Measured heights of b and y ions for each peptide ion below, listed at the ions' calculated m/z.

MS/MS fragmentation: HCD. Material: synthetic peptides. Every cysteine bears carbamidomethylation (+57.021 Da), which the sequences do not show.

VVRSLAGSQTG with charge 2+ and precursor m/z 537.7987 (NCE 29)
177.09   7900 y2+
355.25   1600 b3+
385.73   1200 b8++
449.76   1500 b9++
500.28   5098 b10++
555.36   1600 b5+
626.40   3201 b6+
683.42   4600 b7+
770.45   6201 b8+
898.51   10000 b9+

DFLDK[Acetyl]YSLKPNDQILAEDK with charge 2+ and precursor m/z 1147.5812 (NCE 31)
147.11   1000 y1+
262.14   3201 y2+
263.10   2800 b2+
376.19   1500 b3+
391.18   1500 y3+
462.22   3999 y4+
491.21   1100 b4+
575.30   3799 y5+
661.32   3501 b5+
688.39   700 y6+
803.89   500 b13++
816.45   1500 y7+
817.43   400 y14++
824.38   1801 b6+
860.43   200 b14++
902.48   2100 y15++
911.41   1000 b7+
931.47   600 y8+
959.99   1000 y16++
1016.53   700 y17++
1017.01   200 b17++
1024.50   1000 b8+
1045.52   500 y9+
1090.07   1000 y18++
1142.57   10000 y10+
1152.59   400 b9+
1270.66   3000 y11+
1383.75   1000 y12+
1470.78   2700 y13+
1478.72   400 b12+
1606.77   300 b13+
1633.84   1400 y14+
1719.86   500 b14+
1832.94   200 b15+

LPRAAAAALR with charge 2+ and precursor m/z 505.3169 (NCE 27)
175.12   10000 y1+
288.20   500 y2+
361.72   700 b8++
367.25   1700 b3+
400.25   4399 y8++
418.26   600 b9++
448.77   2300 y9++
501.31   400 y5+
572.35   1300 y6+
580.36   500 b6+
643.39   3999 y7+
651.39   1600 b7+
722.43   5400 b8+
835.51   7598 b9+

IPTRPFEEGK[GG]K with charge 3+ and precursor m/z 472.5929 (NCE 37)
147.11   2600 y1+
211.14   100 b2+
389.25   1600 y2+
446.27   2100 y3+
474.74   400 y7++
552.79   900 y8++
575.31   2900 y4+
603.32   6201 y9++
651.84   10000 y10++
704.36   600 y5+
851.43   200 y6+
948.48   2200 y7+
1205.63   200 y9+

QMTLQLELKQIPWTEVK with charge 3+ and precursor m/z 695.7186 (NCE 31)
147.11   800 y1+
246.18   1400 y2+
260.11   600 b2+
361.15   200 b3+
375.22   400 y3+
380.21   1400 y6++
474.24   300 b4+
476.27   1100 y4+
564.82   600 y9++
621.37   600 y10++
662.35   700 y5+
685.89   400 y11++
742.43   1100 y12++
759.40   10000 y6+
806.46   1200 y13++
863.00   900 y14++
872.49   1600 y7+
913.52   2000 y15++
957.51   200 b8+
979.04   400 y16++
1000.55   1500 y8+
1085.60   200 b9+
1128.64   700 y9+
1241.73   400 y10+
1370.77   300 y11+